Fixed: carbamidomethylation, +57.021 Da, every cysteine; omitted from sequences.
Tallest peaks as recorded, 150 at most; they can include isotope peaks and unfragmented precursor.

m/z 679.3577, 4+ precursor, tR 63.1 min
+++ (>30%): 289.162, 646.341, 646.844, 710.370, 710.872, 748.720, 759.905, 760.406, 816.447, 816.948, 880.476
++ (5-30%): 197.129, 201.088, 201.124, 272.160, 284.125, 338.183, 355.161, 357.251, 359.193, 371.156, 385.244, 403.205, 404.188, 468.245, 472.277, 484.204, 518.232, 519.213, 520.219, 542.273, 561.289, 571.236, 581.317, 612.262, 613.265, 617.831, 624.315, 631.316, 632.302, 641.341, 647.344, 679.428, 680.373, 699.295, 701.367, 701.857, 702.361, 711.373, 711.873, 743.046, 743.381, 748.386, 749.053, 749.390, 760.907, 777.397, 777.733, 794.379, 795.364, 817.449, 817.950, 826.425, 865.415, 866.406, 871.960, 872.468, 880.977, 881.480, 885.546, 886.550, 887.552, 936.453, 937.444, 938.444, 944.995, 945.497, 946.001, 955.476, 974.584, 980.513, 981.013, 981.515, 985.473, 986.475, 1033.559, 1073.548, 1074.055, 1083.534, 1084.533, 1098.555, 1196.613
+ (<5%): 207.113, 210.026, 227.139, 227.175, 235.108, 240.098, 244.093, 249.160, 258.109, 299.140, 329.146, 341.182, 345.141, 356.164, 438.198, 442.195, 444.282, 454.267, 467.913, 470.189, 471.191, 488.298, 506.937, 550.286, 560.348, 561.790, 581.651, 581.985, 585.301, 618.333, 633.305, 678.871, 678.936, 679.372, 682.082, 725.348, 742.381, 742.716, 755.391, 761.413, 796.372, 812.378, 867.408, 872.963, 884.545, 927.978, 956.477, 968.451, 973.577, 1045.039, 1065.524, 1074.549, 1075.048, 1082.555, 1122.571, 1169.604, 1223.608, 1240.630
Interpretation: TGIISPGEAEQLVQGLEQIRQEYR 99%
Modified residues: none
Chemical formula: C117H192N34O40
Monoisotopic mass: 2713.4035 Da
Mass error: -0.7 ppm
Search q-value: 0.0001
Source protein: Argininosuccinate lyase (argH, P73257)
Position in protein: 49-72
Observed mass: 2713.402 Da
Annotation: 201.088 (internal EA), 201.124 (internal IS), 227.175 (internal II), 240.098 (internal EQ-H2O), 258.109 (internal EQ), 272.160 (b(3)), 284.125 (internal PGE), 329.146 (internal AEQ), 338.183 (y(2)), 355.161 (internal PGEA), 356.164 (internal PGEA+i), 357.251 (a(4)), 371.156 (internal SPGE), 385.244 (b(4)), 444.282 (a(5)), 454.267 (b(5)-H2O), 472.277 (b(5)), 484.204 (internal PGEAE), 506.937 (y(12)³⁺), 561.289 (y(8)²⁺), 561.790 (y(8)²⁺+i), 612.262 (internal PGEAEQ), 613.265 (internal PGEAEQ+i), 617.831 (y(9)²⁺), 618.333 (y(9)²⁺+i), 646.341 (y(10)²⁺), 646.844 (y(10)²⁺+i), 647.344 (y(10)²⁺+2i), 701.367 (y(11)-H2O²⁺), 701.857 (y(11)-NH3²⁺), 702.361 (y(11)-NH3²⁺+i), 710.370 (y(11)²⁺), 710.872 (y(11)²⁺+i), 711.373 (y(11)²⁺+2i), 711.873 (y(11)²⁺+3i), 748.386 (y(19)³⁺), 748.720 (y(19)³⁺+i), 749.053 (y(19)³⁺+2i), 749.390 (y(19)³⁺+3i), 755.391 (b(8)), 759.905 (y(12)²⁺), 760.406 (y(12)²⁺+i), 760.907 (y(12)²⁺+2i), 761.413 (y(12)²⁺+3i), 777.397 (y(20)³⁺), 777.733 (y(20)³⁺+i), 816.447 (y(13)²⁺), 816.948 (y(13)²⁺+i), 817.449 (y(13)²⁺+2i), 817.950 (y(13)²⁺+3i), 826.425 (b(9)), 871.960 (y(14)-NH3²⁺), 872.468 (y(14)-NH3²⁺+i), 872.963 (y(14)-NH3²⁺+2i), 880.476 (y(14)²⁺), 880.977 (y(14)²⁺+i), 881.480 (y(14)²⁺+2i), 944.995 (y(15)²⁺), 945.497 (y(15)²⁺+i), 946.001 (y(15)²⁺+2i), 955.476 (b(10)), 956.477 (b(10)+i), 980.513 (y(16)²⁺), 981.013 (y(16)²⁺+i), 981.515 (y(16)²⁺+2i), 1045.039 (y(17)²⁺), 1065.524 (b(11)-H2O), 1073.548 (y(18)²⁺), 1074.055 (y(18)²⁺+i), 1074.549 (y(18)²⁺+2i), 1075.048 (y(18)²⁺+3i), 1083.534 (b(11)), 1084.533 (b(11)+i), 1196.613 (b(12))
Looks chimeric with: AVANWVTQDIAAYLNNNR/3 at m/z 678.35, with 289.162 (y(2)), 403.205 (y(3)), 542.273 (b(5)), 641.341 (b(6)), 985.473 (b(9)), 1098.555 (b(10)), 1240.630 (b(12))

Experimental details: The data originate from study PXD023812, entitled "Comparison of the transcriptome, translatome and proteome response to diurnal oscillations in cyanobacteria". Source species: Synechocystis sp. PCC 6803 substr. GT-I. Bead-beating lysis in 8 M urea/TEAB, DTT/CAA reduction-alkylation, Lys-C then trypsin digestion, C18 Sep-Pak cleanup; nanoLC on 50 cm C18 column, 90 min gradient, Q Exactive HF data-dependent Top 8 acquisition. Sample conditions: strain: PCC 6803 substrain GT-I; material: cells; medium: BG-11; setting: turbidostat photobioreactor, artificial day-night light regime, 7% CO2. Protein digestion was performed with trypsin. Spectra from Q Exactive HF, fragmentation method HCD.